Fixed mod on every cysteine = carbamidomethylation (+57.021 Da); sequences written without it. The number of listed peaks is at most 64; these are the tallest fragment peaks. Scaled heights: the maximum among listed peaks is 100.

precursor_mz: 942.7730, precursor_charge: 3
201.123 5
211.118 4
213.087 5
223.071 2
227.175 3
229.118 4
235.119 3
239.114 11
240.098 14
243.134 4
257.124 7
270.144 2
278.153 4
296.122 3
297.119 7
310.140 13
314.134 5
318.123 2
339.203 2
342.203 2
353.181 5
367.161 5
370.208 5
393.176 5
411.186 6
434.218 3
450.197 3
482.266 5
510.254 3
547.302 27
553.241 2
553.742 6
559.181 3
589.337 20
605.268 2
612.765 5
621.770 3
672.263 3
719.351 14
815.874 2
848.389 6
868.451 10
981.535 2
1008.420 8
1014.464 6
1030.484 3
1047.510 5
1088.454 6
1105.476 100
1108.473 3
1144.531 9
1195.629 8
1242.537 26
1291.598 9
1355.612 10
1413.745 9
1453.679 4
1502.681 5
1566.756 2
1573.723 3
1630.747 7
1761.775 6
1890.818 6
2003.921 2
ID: QQGPPDTVLEMGAFLHPCEGDIVCR
Probability correct: 0.99
Modified residues: only the fixed ones
Error: +1.3 ppm
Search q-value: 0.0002
From protein: H/ACA ribonucleoprotein complex subunit GAR1 (GAR1, P28007)
Protein's organism: Saccharomyces cerevisiae
Observed mass: 2825.297 Da
Peptide ends: one end was not made by the enzyme
Peak assignments: 434.218 [y3], 547.302 [y4], 719.351 [y6], 848.389 [y7], 1008.420 [y8], 1105.476 [y9], 553.241 [y9²⁺], 1242.537 [y10], 621.770 [y10²⁺], 1355.612 [y11], 1502.681 [y12], 1573.723 [y13], 1630.747 [y14], 815.874 [y14²⁺], 1761.775 [y15], 1890.818 [y16], 2003.921 [y17], 257.124 [b2], 318.123 [y2-NH3], 1088.454 [y9-NH3], 612.765 [y10-H2O²⁺], 239.114 [b2-H2O], 240.098 [b2-NH3], 297.119 [b3-NH3], 605.268 [b6-H2O], 1047.510 [b10-H2O], 1453.679 [b14-H2O], 1566.756 [b15-H2O], 201.123 [internal-TV], 213.087 [internal-PD], 229.118 [internal-DI], 235.119 [internal-HP], 243.134 [internal-LE], 296.122 [internal-PDT-H2O], 310.140 [internal-PPD], 314.134 [internal-PDT], 342.203 [internal-VLE], 367.161 [internal-GPPD], 411.186 [internal-PPDT], 510.254 [internal-PPDTV], 559.181 [internal-PCEGD], 672.263 [internal-PCEGDI]

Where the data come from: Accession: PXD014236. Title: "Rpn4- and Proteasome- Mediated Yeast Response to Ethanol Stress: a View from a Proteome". Sample from Saccharomyces cerevisiae. Baker's yeast strains (wild type, RPN4 deletion, and reduced-proteasome PRE1 promoter mutant) were exposed briefly to ethanol. The proteomes were compared to see how the ubiquitin-proteasome system and Rpn4 shape the ethanol stress response. Sample conditions: medium: YPD. The digest was prepared with trypsin. Run on Q Exactive HF.